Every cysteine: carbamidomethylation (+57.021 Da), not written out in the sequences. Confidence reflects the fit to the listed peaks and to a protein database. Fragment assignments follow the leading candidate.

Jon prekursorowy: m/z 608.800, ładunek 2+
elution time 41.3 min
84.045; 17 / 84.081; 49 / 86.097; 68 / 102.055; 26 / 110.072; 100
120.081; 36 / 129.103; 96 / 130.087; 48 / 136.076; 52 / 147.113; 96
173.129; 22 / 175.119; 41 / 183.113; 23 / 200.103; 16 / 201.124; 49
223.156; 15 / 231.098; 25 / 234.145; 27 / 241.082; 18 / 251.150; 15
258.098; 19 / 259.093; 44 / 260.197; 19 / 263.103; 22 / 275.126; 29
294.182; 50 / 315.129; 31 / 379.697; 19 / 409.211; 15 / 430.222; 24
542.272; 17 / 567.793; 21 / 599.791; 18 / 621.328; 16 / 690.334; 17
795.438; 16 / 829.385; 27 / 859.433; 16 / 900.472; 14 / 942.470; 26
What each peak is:
- y1, 147.113
- y2, 260.197
- y5, 621.328
- y6^2, 379.697
- y7, 859.433
- y7^2, 430.222
- b2, 259.093
- y1-18, 129.103
- y1-17, 130.087
- y7-64, 795.438
- b2-18, 241.082
- a1, 102.055
- a2, 231.098
- p-18^2, 599.791
- internal-VT-28, 173.129
- internal-VT-18, 183.113
- internal-VT, 201.124
- imm. E-18, 84.045
- imm. K-17, 84.081
- imm. L/I, 86.097
- imm. H, 110.072
Best candidate: EEVTHDVM[Oxidation]IK (very high, 99%)
Modified residues: oxidation on M8
Calculated monoisotopic mass: 1215.5805 Da
Explained intensity: 62%
Bonds covered: 6 of 9
Organism: Caenorhabditis elegans

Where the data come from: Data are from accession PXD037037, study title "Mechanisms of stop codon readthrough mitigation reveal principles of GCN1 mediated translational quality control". The study's record names Caenorhabditis elegans and Homo sapiens. enzyme=trypsin. Measured on Q Exactive HF (HCD).